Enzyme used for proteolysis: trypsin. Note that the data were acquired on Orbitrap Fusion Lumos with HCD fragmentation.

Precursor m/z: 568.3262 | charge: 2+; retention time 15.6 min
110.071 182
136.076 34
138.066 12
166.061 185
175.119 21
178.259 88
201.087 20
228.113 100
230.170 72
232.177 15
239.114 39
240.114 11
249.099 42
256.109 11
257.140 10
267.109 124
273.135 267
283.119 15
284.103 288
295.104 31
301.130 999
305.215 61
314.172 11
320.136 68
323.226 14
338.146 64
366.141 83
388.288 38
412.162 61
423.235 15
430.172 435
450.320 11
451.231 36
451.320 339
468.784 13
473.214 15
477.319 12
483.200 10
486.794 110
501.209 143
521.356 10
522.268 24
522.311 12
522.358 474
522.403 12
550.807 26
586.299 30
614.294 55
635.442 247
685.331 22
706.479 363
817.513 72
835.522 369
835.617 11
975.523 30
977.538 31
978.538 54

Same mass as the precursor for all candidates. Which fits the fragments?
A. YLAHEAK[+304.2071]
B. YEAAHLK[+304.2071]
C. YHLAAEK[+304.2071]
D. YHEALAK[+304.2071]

D (YHEALAK[+304.2071]). The b and y ion matches total 5 for A, 3 for B, 5 for C and 11 for D.

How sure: 0.99
What each peak is:
110.071	imm(H)
136.076	imm(Y)
201.087	internal EA
239.114	internal HE-28
249.099	internal HE-18
267.109	internal HE
273.135	a2
283.119	b2-18
301.130	b2
305.215	whole tag
314.172	internal EAL
320.136	internal HEA-18
338.146	internal HEA
412.162	b3-18
430.172	b3
451.231	internal HEAL
451.320	y1
473.214	a4
483.200	b4-18
486.794	y6(2+)
501.209	b4
522.358	y2
586.299	a5
614.294	b5
635.442	y3
685.331	b6
706.479	y4
817.513	y5-18
835.522	y5